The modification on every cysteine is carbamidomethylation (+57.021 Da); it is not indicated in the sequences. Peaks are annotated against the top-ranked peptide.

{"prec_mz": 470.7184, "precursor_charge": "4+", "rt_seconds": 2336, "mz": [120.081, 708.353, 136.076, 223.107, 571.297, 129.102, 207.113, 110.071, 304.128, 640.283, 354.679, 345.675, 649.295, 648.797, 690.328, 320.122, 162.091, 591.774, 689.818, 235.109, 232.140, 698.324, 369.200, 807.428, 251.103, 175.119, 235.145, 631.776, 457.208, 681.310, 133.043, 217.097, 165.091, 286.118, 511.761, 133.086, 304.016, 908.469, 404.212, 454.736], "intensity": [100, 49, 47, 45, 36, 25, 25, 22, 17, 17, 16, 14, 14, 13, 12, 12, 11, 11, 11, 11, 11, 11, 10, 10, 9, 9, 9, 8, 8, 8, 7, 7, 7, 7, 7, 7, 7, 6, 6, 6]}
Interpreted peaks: 120.081: imm(F), 708.353: y6, 136.076: imm(Y), 223.107: int. SY-28, 571.297: y5, 207.113: a2, 110.071: imm(H), 304.128: b3-18, 640.283: y11-17^2+, 354.679: y6^2+, 345.675: y6-18^2+, 649.295: y11^2+ isotope, 648.797: y11^2+, 591.774: y10^2+, 689.818: y12-17^2+, 235.109: b2, 232.140: y2, 698.324: b6, 369.200: y3, 807.428: y7, 251.103: int. SY, 175.119: y1, 133.043: imm(C(cam)), 217.097: b2-18, 511.761: y9^2+, 908.469: y8, 404.212: y7^2+, 454.736: y8^2+
Leading candidate: FSSYVNCNTVHTTHGR
Match confidence: near certain
Elemental formula: C79H118N26O26S; Theoretical neutral mass: 1878.8431 Da; Error: +0.7 ppm; Share of listed intensity explained: 82%; Bond coverage: 11 of 15; Source protein: 2-oxoglutarate-acceptor oxidoreductase subunit OorB (oorB, A0ABN0B8A6); Observed mass: 1878.844 Da

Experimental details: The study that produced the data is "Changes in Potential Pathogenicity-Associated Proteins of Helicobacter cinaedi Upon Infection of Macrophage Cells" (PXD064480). Species: Helicobacter cinaedi CCUG 18818 = ATCC BAA-847. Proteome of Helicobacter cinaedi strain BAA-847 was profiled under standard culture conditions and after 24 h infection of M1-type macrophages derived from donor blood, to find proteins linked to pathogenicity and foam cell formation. Experimental condition: strain: ATCC BAA-847. The sample was digested using trypsin. The instrument was Q Exactive HF.